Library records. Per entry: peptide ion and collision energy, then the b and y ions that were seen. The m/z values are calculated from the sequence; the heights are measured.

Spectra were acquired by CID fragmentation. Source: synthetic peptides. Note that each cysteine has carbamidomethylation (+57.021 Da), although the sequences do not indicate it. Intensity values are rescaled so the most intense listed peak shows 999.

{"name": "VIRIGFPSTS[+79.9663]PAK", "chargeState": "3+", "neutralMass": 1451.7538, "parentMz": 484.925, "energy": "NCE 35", "mz_array": [185.1341,213.1598,270.1868,315.2027,335.6440,343.7210,369.2609,384.1704,392.2474,435.7634,457.7046,539.3664,569.7864,583.2487,618.3129,620.8079,653.8314,670.2808,677.3500,686.4348,767.3335], "intensity_array": [53,35,35,70,53,403,35,999,140,105,210,53,18,70,123,105,18,158,53,736,263], "annotation": ["b3 2+","b2","b5 2+","y3","y6 2+","b6 2+","b3","y7 2+","b7 2+","b8 2+","y8 2+","b5","b10 2+","y5","b11 2+","y11 2+","b12 2+","y6","y12 2+","b6","y7"]}

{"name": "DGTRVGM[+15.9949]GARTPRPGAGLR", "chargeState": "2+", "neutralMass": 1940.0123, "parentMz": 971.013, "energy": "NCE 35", "mz_array": [861.3883,883.9576,884.9892,913.4999,924.5374], "intensity_array": [333,999,250,999,83], "annotation": ["b9","b18 2+","y17 2+","y18 2+","y9"]}

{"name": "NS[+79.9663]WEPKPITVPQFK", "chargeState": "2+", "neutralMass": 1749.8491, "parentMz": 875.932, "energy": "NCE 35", "mz_array": [294.1812,468.1279,516.7311,519.2925,577.8502,597.1705,618.3610,642.3715,694.2232,719.4086,729.3448,735.4112,802.8791,818.9104,822.3182,832.4927,929.5455,1032.4551,1133.5027,1154.6932,1232.5712,1283.7358,1457.6825], "intensity_array": [30,10,10,450,60,90,50,30,10,70,30,240,30,999,40,60,130,20,20,420,90,50,20], "annotation": ["y2","b3","b8 2+","y4","y10 2+","b4","y5","y11 2+","b5","y6","b12 2+","y12 2+","b13 2+","y13 2+","b6","y7","y8","b8","b9","y10","b10","y11","b12"]}

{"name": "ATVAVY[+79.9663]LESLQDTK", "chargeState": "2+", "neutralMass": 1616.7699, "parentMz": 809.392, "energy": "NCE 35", "mz_array": [248.1605,272.1605,343.1976,363.1874,410.7060,442.2660,467.2480,491.2460,588.7628,604.3301,638.2971,673.8156,685.2957,691.3621,723.3498,773.8737,798.3798,820.4047,927.4223,933.4888,1014.4543,1127.5385,1176.5184,1255.5970,1275.5868,1346.6239,1370.6239,1445.6924,1471.6716], "intensity_array": [70,110,200,170,10,180,20,400,60,320,270,549,300,999,400,559,180,350,699,470,200,270,979,280,509,260,90,30,120], "annotation": ["y2","b3","b4","y3","y7 2+","b5","y8 2+","y4","y9 2+","y5","y10 2+","y11 2+","b6","y6","y12 2+","y13 2+","b7","y7","b8","y8","b9","b10","y9","b11","y10","y11","b12","y12","b13"]}

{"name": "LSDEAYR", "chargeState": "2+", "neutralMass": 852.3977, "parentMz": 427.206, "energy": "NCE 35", "mz_array": [175.1190,201.1234,316.1503,327.1481,338.1823,370.6641,409.2194,445.1929,516.2300,538.2620,653.2889,679.2933,740.3210], "intensity_array": [40,340,70,30,110,110,280,70,40,160,999,20,350], "annotation": ["y1","b2","b3","y5 2+","y2","y6 2+","y3","b4","b5","y4","y5","b6","y6"]}

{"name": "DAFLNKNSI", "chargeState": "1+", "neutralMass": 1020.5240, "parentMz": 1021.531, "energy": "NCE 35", "mz_array": [333.1768,334.1397,447.2238,461.2718,561.2667,575.3148,688.3988,689.3617,803.4046,835.4672,890.4366,906.5043], "intensity_array": [20,180,160,270,220,370,380,190,999,410,929,769], "annotation": ["y3","b3","b4","y4","b5","y5","y6","b6","b7","y7","b8","y8"]}

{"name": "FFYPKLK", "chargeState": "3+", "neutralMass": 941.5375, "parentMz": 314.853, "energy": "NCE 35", "mz_array": [130.6021,147.1128,243.1759,260.1969,295.1441,324.7076,342.1812,388.2918,398.7232,458.2074,485.3446], "intensity_array": [30,30,60,60,120,480,30,30,999,20,759], "annotation": ["y2 2+","y1","y4 2+","y2","b2","y5 2+","b5 2+","y3","b6 2+","b3","y4"]}

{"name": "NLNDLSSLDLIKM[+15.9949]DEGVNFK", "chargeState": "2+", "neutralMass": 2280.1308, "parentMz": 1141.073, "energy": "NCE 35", "mz_array": [342.1772,408.2242,457.2041,564.3140,570.2882,657.3203,693.3566,808.3835,856.4322,857.4363,912.9742,937.4642,955.4189,970.4877,972.4633,994.4857,1068.0199,1083.5139,1084.0511,1085.5474,1196.5980,1198.6313,1309.6820,1424.7090,1588.7887,1624.8251,1711.8571], "intensity_array": [91,272,91,363,182,272,636,272,91,182,182,182,454,182,272,182,272,908,999,818,272,363,545,272,182,182,91], "annotation": ["b3","y3","b4","y5","b5","b6","y6","y7","y15 2+","b8","y16 2+","b17 2+","y8","y17 2+","b9","b18 2+","b19 2+","y9","y19 2+","b10","y10","b11","y11","y12","b14","y14","y15"]}

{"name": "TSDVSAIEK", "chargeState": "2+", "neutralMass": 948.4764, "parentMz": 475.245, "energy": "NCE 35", "mz_array": [147.1128,189.0870,276.1554,304.1139,381.2056,389.2395,403.1823,424.7216,460.2766,490.2144,547.3086,561.2515,646.3770,674.3356,761.4039,803.3781,848.4360], "intensity_array": [20,290,50,180,20,50,150,30,100,30,509,30,280,30,999,30,80], "annotation": ["y1","b2","y2","b3","y7 2+","y3","b4","y8 2+","y4","b5","y5","b6","y6","b7","y7","b8","y8"]}

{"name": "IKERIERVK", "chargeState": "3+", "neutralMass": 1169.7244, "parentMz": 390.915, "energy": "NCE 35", "mz_array": [242.1863,371.2289,385.2320,400.7587,402.2823,465.2800,512.8167,529.3275], "intensity_array": [20,20,110,120,40,999,10,879], "annotation": ["b2","b3","b6 2+","y6 2+","y3","y7 2+","b8 2+","y8 2+"]}